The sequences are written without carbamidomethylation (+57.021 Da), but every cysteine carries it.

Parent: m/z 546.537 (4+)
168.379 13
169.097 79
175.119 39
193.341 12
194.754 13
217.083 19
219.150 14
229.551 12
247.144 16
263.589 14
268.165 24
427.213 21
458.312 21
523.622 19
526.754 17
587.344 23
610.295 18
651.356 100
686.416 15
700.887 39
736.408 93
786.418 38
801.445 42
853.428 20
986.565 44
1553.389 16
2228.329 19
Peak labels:
175.119,y1
247.144,b6-NH3(2+)
427.213,y7(2+)
610.295,y5
786.418,b8
Likeliest peptide: GGIKPGEFVFVAQKDGQYSR [high, 90%]
PTMs: none
Chemical formula: C99H151N27O29
Calculated mass: 2182.1171 Da
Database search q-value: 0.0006

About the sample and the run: Organism: Nitrososphaera viennensis EN76. Recorded for this sample: strain: EN76; material: cells; treatment: copper limitation (TETA chelator); time: 13 days; extract: TRIzol protein extract. Enzyme used for proteolysis: trypsin. What were the spectra measured on? Q Exactive Plus. Fragment peaks have been charge-reduced to 1+ wherever their charge could be determined.